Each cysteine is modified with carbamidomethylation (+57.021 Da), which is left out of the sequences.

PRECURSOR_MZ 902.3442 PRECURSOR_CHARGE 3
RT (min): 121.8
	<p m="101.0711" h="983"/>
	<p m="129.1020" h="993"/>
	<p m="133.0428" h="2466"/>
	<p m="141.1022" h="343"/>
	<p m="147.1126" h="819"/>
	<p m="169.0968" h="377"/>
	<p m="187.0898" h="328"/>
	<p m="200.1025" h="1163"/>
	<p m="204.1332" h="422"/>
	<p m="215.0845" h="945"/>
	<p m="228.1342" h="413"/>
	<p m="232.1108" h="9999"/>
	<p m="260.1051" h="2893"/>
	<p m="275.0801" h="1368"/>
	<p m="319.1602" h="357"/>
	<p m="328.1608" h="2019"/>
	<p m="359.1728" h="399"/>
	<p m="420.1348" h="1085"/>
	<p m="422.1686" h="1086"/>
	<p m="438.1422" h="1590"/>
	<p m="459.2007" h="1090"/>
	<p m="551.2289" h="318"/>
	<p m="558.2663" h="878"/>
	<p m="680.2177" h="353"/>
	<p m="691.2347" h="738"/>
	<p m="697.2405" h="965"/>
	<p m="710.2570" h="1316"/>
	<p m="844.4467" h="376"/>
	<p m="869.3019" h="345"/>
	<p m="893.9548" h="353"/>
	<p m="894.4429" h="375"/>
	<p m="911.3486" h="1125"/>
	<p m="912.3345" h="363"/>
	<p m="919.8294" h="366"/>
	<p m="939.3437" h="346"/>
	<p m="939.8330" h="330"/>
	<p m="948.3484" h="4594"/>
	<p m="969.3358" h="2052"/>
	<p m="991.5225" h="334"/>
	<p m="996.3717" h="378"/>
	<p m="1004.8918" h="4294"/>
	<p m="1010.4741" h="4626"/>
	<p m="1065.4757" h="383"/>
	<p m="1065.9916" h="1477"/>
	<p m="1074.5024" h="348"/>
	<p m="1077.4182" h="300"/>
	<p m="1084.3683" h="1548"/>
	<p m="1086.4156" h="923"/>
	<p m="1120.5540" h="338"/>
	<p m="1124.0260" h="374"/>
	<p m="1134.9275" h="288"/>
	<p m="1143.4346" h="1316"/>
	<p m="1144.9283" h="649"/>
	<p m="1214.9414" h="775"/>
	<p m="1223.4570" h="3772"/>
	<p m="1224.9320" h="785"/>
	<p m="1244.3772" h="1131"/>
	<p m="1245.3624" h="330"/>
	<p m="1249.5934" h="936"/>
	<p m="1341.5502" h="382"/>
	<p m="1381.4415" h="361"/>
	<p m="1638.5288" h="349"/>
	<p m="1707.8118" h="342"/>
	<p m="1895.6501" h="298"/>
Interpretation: CVCNYLGTVQEHCN[+0.9840]GSDCQCDK, 0.99
Monoisotopic mass: 2704.0080 Da; Precursor error: +1.0 ppm; Matched intensity: 70%; Bond coverage: 16 of 21
Peak labels:
* 147.1126 = y1+
* 422.1686 = y3+
* 710.2570 = y5+
* 912.3345 = y7+
* 969.3358 = y8+
* 1084.3683 = y9+
* 1244.3772 = y10+
* 1381.4415 = y11+
* 691.2347 = y11++
* 1638.5288 = y13+
* 869.3019 = y14++
* 919.8294 = y15++
* 948.3484 = y16++
* 1004.8918 = y17++
* 1086.4156 = y18++
* 1143.4346 = y19++
* 1223.4570 = y20++
* 260.1051 = b2+
* 420.1348 = b3+
* 697.2405 = b5+
* 129.1020 = y1-H2O+
* 939.3437 = y16-H2O++
* 939.8330 = y16-NH3++
* 996.3717 = y17-NH3++
* 1077.4182 = y18-H2O++
* 1134.9275 = y19-NH3++
* 1214.9414 = y20-NH3++
* 680.2177 = b5-NH3+
* 133.0428 = a1+
* 232.1108 = a2+
* 228.1342 = internal VQ
* 275.0801 = internal CN
* 438.1422 = internal CNY
* 551.2289 = internal CNYL
* 101.0711 = immonium Q

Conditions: In terms of species, the sample is from Homo sapiens. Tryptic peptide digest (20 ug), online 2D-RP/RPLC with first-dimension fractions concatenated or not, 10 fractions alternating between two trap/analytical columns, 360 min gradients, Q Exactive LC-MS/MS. Enzyme used for proteolysis: trypsin. Fragmentation mode: HCD.